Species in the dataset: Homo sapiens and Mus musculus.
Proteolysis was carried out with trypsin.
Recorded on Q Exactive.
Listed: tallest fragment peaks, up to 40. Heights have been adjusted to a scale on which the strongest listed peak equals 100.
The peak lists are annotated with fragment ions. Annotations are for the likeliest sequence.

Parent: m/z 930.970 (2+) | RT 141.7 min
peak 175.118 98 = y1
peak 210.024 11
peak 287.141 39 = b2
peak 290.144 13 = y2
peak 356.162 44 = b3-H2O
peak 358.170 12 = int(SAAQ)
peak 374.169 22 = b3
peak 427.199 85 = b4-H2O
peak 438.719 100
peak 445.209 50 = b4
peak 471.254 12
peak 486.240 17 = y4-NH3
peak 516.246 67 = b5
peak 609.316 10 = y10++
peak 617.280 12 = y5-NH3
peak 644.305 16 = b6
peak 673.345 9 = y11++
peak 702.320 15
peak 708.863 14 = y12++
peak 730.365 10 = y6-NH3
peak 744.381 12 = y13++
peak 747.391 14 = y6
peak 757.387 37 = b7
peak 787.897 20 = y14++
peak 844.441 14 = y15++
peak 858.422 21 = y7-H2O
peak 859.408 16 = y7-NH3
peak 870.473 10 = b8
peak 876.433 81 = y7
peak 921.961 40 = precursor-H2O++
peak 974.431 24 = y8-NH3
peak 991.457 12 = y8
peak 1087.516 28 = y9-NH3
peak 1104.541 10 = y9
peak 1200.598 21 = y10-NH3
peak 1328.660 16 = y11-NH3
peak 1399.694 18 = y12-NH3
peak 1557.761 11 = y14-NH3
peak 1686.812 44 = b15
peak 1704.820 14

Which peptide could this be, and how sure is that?
* [+42.0106]-MISAAQLLDELMGRDR, 0.99

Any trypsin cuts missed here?
Yes, 1: after R14.

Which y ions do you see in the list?
y1, y2, y6, y7, y8, y9, y10, y11, y12, y13, y14 and y15.

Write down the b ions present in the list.
b2, b3, b4, b5, b6, b7, b8 and b15.